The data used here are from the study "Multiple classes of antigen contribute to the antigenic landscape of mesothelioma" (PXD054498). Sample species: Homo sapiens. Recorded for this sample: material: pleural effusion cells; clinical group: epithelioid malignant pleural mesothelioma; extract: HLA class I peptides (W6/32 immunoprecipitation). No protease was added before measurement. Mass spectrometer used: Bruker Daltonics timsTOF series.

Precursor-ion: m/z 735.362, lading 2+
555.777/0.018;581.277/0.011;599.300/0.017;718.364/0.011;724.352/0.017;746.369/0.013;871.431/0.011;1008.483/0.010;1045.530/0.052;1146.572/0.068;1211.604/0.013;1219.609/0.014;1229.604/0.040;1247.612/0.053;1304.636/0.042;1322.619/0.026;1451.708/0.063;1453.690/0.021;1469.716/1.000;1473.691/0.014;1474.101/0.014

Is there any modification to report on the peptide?
No reportable modification.

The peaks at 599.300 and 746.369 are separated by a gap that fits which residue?
The gap comes to 147.069. The residue that fits is phenylalanine (F), residue mass 147.068.

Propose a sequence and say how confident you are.
GFRTHFGGGKTTGF [0.99]

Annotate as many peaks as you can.
m/z 724.352: y8
m/z 871.431: y9
m/z 1008.483: y10
m/z 599.300: b5
m/z 746.369: b6
m/z 1045.530: b10
m/z 1146.572: b11
m/z 1247.612: b12
m/z 1304.636: b13
m/z 1229.604: b12-H2O
m/z 718.364: a6
m/z 1219.609: a12
m/z 1469.716: precursor

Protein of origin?
Small ribosomal subunit protein eS24 (RPS24, P62847), residues 59 to 72.

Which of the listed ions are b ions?
b5, b6, b10, b11, b12 and b13.

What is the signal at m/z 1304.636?
Peak m/z 1304.636 -> b13: the first 13 residues (GFRTHFGGGKTTG), charge 1+.